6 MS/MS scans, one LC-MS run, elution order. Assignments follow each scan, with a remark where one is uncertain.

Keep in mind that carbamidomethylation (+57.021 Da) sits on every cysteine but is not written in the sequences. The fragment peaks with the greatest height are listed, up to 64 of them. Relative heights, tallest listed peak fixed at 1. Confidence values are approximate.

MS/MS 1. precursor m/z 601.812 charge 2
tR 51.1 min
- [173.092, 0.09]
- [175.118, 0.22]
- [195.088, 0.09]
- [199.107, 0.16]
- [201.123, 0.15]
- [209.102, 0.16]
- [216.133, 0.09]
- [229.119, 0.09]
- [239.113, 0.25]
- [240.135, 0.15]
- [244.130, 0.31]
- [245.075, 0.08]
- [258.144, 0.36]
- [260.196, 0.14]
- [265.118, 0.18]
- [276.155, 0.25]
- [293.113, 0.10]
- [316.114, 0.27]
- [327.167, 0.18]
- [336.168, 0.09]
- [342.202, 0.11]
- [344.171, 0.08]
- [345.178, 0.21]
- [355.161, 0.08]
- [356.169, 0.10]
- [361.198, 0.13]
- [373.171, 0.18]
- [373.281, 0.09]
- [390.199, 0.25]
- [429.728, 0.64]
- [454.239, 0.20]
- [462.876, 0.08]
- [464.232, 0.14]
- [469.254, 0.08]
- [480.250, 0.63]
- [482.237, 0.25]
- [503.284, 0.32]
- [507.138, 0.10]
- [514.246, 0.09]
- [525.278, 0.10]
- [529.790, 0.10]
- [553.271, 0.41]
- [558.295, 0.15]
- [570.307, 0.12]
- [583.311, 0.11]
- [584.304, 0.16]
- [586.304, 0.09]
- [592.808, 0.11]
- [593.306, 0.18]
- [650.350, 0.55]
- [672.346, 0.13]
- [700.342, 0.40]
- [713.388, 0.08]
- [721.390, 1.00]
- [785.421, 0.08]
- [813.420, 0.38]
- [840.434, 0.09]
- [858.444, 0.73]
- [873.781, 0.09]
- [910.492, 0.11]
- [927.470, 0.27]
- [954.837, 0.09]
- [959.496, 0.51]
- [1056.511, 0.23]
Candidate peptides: no reliable match

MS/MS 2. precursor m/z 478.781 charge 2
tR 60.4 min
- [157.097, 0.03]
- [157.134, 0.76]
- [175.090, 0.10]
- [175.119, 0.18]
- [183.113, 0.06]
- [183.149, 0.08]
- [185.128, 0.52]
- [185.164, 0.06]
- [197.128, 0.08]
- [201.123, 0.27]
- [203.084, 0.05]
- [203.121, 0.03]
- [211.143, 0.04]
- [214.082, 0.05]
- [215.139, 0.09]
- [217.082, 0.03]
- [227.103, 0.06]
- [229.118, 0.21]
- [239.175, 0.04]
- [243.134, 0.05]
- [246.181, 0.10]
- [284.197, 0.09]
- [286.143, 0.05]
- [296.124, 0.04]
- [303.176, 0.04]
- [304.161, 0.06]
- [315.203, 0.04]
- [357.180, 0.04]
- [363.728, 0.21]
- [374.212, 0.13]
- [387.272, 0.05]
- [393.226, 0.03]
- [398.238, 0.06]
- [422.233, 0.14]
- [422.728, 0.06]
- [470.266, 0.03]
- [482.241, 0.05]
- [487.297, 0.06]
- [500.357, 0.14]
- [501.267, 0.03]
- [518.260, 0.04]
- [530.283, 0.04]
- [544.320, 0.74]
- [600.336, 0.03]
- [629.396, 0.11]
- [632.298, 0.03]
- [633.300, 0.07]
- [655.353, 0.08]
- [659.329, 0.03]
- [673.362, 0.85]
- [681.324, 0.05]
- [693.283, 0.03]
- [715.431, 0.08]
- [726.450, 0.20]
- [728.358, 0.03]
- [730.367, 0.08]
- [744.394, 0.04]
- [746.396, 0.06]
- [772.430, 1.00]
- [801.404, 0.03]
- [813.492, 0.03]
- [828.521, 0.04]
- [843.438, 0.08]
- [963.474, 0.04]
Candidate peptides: none found

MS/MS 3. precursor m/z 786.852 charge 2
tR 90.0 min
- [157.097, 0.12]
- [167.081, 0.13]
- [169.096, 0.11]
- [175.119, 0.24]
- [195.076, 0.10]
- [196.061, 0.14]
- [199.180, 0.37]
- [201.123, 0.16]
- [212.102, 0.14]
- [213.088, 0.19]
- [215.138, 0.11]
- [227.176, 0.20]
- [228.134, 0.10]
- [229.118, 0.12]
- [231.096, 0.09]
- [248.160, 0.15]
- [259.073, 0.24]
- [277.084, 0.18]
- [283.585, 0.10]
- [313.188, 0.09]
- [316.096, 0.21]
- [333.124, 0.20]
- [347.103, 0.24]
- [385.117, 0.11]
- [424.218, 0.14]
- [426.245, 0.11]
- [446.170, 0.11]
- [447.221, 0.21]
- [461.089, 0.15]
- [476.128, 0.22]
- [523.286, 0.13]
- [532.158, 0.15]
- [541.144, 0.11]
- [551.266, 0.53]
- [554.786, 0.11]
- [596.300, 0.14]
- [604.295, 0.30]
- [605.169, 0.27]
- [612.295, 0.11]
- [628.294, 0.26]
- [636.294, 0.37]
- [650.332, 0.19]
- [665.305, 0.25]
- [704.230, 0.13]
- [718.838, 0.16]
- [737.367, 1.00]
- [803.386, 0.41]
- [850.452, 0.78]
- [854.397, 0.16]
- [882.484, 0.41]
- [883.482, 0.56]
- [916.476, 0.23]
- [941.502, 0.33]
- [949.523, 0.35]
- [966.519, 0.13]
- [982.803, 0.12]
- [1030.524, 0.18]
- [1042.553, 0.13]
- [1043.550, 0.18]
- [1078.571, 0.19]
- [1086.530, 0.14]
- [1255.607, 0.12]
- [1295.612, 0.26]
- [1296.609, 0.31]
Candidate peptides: unknown

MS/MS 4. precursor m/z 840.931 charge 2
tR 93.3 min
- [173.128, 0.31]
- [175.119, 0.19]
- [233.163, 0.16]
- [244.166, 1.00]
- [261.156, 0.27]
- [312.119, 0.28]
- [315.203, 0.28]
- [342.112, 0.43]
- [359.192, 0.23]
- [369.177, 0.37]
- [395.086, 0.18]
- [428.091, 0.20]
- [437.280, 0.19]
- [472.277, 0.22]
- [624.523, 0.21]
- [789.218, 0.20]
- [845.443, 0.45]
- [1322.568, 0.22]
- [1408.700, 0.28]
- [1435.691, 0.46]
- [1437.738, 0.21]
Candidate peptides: not identified

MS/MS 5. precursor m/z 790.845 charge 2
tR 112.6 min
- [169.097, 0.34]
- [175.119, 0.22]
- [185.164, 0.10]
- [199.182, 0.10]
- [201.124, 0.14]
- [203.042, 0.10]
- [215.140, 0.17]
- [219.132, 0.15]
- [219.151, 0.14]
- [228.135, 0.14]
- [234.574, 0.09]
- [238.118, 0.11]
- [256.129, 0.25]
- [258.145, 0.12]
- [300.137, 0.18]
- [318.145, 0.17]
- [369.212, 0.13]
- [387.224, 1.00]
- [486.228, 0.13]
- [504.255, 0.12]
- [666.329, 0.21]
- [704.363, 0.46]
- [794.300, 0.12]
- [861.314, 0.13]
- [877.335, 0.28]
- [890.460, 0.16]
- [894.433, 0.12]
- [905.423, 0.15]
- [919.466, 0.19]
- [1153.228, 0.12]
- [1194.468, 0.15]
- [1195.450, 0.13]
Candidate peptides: no confident match

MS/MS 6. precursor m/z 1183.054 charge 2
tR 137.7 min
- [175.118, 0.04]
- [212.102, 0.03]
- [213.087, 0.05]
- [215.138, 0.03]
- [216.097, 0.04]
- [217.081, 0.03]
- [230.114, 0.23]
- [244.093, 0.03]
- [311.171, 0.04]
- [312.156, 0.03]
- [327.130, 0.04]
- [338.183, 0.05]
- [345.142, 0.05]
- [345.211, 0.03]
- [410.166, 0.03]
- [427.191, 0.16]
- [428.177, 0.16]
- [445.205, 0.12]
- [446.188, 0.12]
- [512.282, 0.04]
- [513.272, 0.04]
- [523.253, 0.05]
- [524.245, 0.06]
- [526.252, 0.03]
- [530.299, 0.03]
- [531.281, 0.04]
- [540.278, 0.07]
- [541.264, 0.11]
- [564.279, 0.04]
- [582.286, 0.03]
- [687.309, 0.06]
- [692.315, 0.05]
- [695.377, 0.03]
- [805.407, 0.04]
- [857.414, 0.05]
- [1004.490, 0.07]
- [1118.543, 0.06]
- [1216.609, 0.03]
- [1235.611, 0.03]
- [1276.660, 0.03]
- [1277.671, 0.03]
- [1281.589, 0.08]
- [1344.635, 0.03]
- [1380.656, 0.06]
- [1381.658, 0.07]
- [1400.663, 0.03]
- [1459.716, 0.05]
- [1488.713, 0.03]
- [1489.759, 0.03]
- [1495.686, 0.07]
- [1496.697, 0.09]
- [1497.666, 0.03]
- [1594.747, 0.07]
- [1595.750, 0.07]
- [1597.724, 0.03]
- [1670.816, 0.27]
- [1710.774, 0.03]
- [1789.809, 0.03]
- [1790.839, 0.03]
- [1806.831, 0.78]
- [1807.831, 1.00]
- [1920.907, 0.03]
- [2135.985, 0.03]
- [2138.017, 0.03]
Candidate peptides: not identified

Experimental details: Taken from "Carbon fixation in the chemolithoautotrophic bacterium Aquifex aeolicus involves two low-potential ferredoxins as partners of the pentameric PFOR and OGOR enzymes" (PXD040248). The sample comes from Aquifex aeolicus. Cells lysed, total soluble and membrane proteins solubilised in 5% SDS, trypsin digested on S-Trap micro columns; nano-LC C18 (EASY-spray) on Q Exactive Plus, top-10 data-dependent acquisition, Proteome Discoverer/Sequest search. Sample conditions: strain: VF5; material: cells; medium: SME mineral medium with thiosulfate under H2/CO2; time: late exponential phase; extract: total protein extract (5% SDS), S-Trap digestion. Digestion was done with trypsin. Spectra were acquired by HCD fragmentation.